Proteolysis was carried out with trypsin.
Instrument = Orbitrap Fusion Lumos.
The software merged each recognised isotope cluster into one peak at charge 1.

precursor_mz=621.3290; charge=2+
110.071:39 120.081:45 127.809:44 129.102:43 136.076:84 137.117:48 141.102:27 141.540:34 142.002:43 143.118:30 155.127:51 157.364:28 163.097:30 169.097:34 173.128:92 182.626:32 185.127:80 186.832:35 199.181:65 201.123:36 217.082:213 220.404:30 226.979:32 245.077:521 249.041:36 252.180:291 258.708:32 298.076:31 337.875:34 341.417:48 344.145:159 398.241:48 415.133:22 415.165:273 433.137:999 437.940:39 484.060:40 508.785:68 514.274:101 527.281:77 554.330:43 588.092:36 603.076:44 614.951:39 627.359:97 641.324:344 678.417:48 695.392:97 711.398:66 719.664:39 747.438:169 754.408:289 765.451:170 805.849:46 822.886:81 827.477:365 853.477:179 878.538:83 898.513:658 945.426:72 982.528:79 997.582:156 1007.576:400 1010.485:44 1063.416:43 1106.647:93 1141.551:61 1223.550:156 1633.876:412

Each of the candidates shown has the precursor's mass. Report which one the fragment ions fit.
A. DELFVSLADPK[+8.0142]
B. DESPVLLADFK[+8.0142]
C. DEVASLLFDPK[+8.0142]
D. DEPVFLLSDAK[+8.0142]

(C)

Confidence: confident
Fragment annotation: 155.127 (y1) | 252.180 (y2) | 514.274 (y4) | 627.359 (y5) | 827.477 (y7) | 898.513 (y8) | 997.582 (y9) | 245.077 (b2) | 344.145 (b3) | 137.117 (y1-H2O) | 217.082 (a2) | 120.081 (imm(F))